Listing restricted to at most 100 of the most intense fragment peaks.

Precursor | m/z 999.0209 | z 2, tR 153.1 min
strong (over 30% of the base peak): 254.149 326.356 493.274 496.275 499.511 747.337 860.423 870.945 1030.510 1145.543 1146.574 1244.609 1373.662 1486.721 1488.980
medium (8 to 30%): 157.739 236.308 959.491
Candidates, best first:
#1 VGTPGVLEVDAVIGADGANSR, 90%
Theoretical neutral mass: 1996.0225 Da | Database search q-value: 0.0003 | Protein's organism: Physcomitrium patens | Neutral mass: 1996.027 Da
Ions assigned: 254.149 internal PGV, 493.274 b6-H2O, 496.275 internal PGVLE, 747.337 y8, 860.423 y9, 959.491 y10, 1030.510 y11, 1145.543 y12, 1244.609 y13, 1373.662 y14, 1486.721 y15

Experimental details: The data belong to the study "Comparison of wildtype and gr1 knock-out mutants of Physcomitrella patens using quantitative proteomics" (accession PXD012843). Organism of origin: Physcomitrium patens. The study asks how loss of the plastid/mitochondrial glutathione reductase GR1 affects the moss proteome and redox balance. Wild-type background (redox sensor line) and gr1 knockout protonema were metabolically labelled with 15N and mixed, under low light or after 1 h of high light, with one label swap per light condition. Cleaved with trypsin. Acquired on Q Exactive with HCD.